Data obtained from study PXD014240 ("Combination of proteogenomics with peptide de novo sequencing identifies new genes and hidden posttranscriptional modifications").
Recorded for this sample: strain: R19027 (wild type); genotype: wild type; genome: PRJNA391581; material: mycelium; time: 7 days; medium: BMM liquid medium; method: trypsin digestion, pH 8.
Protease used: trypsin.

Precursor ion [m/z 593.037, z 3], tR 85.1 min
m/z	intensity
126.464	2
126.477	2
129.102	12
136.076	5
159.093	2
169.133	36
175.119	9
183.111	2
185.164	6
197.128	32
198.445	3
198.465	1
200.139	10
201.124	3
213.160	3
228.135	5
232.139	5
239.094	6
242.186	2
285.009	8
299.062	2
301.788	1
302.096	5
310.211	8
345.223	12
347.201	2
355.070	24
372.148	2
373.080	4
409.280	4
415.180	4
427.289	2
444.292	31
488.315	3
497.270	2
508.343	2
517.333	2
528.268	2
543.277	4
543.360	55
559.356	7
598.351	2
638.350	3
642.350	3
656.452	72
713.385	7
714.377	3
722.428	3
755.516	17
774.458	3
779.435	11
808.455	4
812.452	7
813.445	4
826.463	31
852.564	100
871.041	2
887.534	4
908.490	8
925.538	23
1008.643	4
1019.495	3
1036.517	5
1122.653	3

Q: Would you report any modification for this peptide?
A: No modification to report.

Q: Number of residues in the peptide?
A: Number of residues: 17.

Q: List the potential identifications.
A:
  LKDADLIGVPVIVVLGR - 99%

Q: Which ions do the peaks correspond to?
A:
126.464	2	?
126.477	2	?
129.102	12	?
136.076	5	?
159.093	2	?
169.133	36	internal VP-CO
175.119	9	y1
183.111	2	?
185.164	6	internal VI-CO
197.128	32	internal VP
198.445	3	?
198.465	1	?
200.139	10	?
201.124	3	?
213.160	3	internal VI
228.135	5	?
232.139	5	y2
239.094	6	?
242.186	2	b2
285.009	8	?
299.062	2	?
301.788	1	?
302.096	5	internal DAD
310.211	8	internal PVI
345.223	12	y3
347.201	2	?
355.070	24	?
372.148	2	?
373.080	4	?
409.280	4	internal VPVI
415.180	4	internal DADL
427.289	2	?
444.292	31	y4
488.315	3	?
497.270	2	?
508.343	2	?
517.333	2	?
528.268	2	?
543.277	4	b5
543.360	55	y5
559.356	7	?
598.351	2	?
638.350	3	b6-H2O
642.350	3	?
656.452	72	y6
713.385	7	?
714.377	3	?
722.428	3	?
755.516	17	y7
774.458	3	?
779.435	11	?
808.455	4	b8-H2O
812.452	7	?
813.445	4	?
826.463	31	b8
852.564	100	y8
871.041	2	?
887.534	4	?
908.490	8	?
925.538	23	b9
1008.643	4	y10
1019.495	3	?
1036.517	5	?
1122.653	3	?